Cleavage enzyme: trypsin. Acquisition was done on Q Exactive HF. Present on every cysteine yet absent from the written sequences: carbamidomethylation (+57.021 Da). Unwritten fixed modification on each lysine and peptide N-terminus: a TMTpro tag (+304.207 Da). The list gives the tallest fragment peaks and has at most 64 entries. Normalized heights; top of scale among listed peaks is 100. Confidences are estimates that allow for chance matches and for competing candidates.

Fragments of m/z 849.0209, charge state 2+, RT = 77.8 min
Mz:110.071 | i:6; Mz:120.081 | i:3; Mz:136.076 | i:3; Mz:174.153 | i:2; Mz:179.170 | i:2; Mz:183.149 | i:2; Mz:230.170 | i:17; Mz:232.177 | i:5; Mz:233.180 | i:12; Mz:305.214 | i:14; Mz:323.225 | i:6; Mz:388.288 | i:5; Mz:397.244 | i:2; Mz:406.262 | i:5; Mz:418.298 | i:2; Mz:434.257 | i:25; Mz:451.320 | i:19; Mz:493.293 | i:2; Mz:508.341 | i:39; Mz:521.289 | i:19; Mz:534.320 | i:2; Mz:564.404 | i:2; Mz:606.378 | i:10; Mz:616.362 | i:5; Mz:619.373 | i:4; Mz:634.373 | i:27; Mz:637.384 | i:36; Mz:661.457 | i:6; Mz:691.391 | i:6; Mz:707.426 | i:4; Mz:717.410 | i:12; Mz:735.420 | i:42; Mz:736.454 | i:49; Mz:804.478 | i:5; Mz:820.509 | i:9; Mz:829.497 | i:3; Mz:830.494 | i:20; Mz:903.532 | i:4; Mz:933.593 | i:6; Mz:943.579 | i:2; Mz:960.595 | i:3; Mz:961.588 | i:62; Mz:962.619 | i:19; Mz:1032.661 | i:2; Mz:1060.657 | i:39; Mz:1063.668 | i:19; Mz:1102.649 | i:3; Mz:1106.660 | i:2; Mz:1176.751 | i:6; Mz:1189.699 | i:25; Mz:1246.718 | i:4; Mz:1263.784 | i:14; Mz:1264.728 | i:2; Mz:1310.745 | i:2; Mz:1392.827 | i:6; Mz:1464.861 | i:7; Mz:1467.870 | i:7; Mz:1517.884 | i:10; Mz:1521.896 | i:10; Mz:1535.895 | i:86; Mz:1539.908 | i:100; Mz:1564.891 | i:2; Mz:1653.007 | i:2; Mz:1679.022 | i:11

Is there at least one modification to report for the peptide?
No, none.

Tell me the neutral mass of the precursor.
1696.027 Da, the result of (m/z minus 1.00728) times 2.

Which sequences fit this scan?
ESLTLIVEGK
Reliability: almost certain

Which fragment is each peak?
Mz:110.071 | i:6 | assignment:none; Mz:120.081 | i:3 | assignment:none; Mz:136.076 | i:3 | assignment:none; Mz:174.153 | i:2 | assignment:none; Mz:179.170 | i:2 | assignment:none; Mz:183.149 | i:2 | assignment:none; Mz:230.170 | i:17 | assignment:none; Mz:232.177 | i:5 | assignment:none; Mz:233.180 | i:12 | assignment:none; Mz:305.214 | i:14 | assignment:whole tag; Mz:323.225 | i:6 | assignment:none; Mz:388.288 | i:5 | assignment:none; Mz:397.244 | i:2 | assignment:none; Mz:406.262 | i:5 | assignment:a1; Mz:418.298 | i:2 | assignment:none; Mz:434.257 | i:25 | assignment:b1; Mz:451.320 | i:19 | assignment:y1; Mz:493.293 | i:2 | assignment:a2; Mz:508.341 | i:39 | assignment:y2; Mz:521.289 | i:19 | assignment:b2; Mz:534.320 | i:2 | assignment:none; Mz:564.404 | i:2 | assignment:none; Mz:606.378 | i:10 | assignment:a3; Mz:616.362 | i:5 | assignment:b3-H2O; Mz:619.373 | i:4 | assignment:y3-H2O; Mz:634.373 | i:27 | assignment:b3; Mz:637.384 | i:36 | assignment:y3; Mz:661.457 | i:6 | assignment:none; Mz:691.391 | i:6 | assignment:none; Mz:707.426 | i:4 | assignment:a4; Mz:717.410 | i:12 | assignment:b4-H2O; Mz:735.420 | i:42 | assignment:b4; Mz:736.454 | i:49 | assignment:y4; Mz:804.478 | i:5 | assignment:none; Mz:820.509 | i:9 | assignment:none; Mz:829.497 | i:3 | assignment:none; Mz:830.494 | i:20 | assignment:b5-H2O; Mz:903.532 | i:4 | assignment:none; Mz:933.593 | i:6 | assignment:a6; Mz:943.579 | i:2 | assignment:b6-H2O; Mz:960.595 | i:3 | assignment:none; Mz:961.588 | i:62 | assignment:b6; Mz:962.619 | i:19 | assignment:y6; Mz:1032.661 | i:2 | assignment:a7; Mz:1060.657 | i:39 | assignment:b7; Mz:1063.668 | i:19 | assignment:y7; Mz:1102.649 | i:3 | assignment:none; Mz:1106.660 | i:2 | assignment:none; Mz:1176.751 | i:6 | assignment:y8; Mz:1189.699 | i:25 | assignment:b8; Mz:1246.718 | i:4 | assignment:b9; Mz:1263.784 | i:14 | assignment:y9; Mz:1264.728 | i:2 | assignment:none; Mz:1310.745 | i:2 | assignment:none; Mz:1392.827 | i:6 | assignment:none; Mz:1464.861 | i:7 | assignment:none; Mz:1467.870 | i:7 | assignment:none; Mz:1517.884 | i:10 | assignment:none; Mz:1521.896 | i:10 | assignment:none; Mz:1535.895 | i:86 | assignment:none; Mz:1539.908 | i:100 | assignment:none; Mz:1564.891 | i:2 | assignment:none; Mz:1653.007 | i:2 | assignment:none; Mz:1679.022 | i:11 | assignment:none